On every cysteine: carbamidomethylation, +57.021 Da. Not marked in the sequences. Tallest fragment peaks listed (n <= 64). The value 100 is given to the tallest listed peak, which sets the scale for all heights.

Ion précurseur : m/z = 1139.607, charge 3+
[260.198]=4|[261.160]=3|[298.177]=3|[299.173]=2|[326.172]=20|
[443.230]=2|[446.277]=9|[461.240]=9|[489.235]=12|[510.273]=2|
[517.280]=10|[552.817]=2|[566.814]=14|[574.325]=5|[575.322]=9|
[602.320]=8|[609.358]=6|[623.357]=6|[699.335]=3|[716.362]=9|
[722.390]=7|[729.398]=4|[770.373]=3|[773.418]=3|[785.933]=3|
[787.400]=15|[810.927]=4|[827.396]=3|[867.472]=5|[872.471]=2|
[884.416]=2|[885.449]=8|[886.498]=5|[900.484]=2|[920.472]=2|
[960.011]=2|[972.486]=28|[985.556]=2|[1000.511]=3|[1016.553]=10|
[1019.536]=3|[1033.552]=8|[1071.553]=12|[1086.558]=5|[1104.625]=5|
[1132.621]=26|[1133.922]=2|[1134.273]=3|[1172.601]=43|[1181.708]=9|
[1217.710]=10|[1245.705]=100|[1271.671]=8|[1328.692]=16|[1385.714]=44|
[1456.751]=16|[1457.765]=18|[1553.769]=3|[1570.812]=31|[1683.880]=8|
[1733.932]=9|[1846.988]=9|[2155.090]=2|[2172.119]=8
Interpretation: IFLERNIM[Oxidation]VIPDLYLNAGGVTVSYFEWLK - secure, 99%
Mods: oxidation on M8; Theoretical neutral mass: 3415.7890 Da; Bond coverage: 19 of 28; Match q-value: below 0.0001; Protein: Glutamate dehydrogenase 1, mitochondrial (Glud1, P26443); Position in protein: 416-444; Taxon: Mus musculus; Order taken from the database: I1-F2, L3-M8, P11-D12, L15-N16, L28-K29
Peak labels: 260.20 is y2; 261.16 is b2; 299.17 is int. LNA; 326.17 is int. IPD; 443.23 is y6^2; 446.28 is y3; 489.24 is int. PDLY; 517.28 is b8^2; 566.81 is b9^2; 575.32 is y4; 602.32 is int. PDLYL; 623.36 is b10^2; 716.36 is int. PDLYLN; 722.39 is y5; 729.40 is b12^2; 785.93 is b13^2; 867.47 is b14^2; 885.45 is y6; 972.49 is y7; 1016.55 is b17^2; 1033.55 is b8; 1071.55 is y8; 1086.56 is y19^2; 1104.63 is a9; 1132.62 is b9; 1133.92 is precursor-NH3^3; 1172.60 is y9; 1181.71 is b10-CH4SO; 1217.71 is a10; 1245.71 is b10; 1271.67 is y10; 1328.69 is y11; 1385.71 is y12; 1456.75 is y13; 1457.77 is y13 M+1; 1553.77 is y14-NH3; 1683.88 is y15; 1733.93 is b14; 2155.09 is y19-NH3; 2172.12 is y19

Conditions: The sample originates from Mus musculus. Peptides were produced with trypsin as the protease. These are HCD spectra acquired on Q Exactive.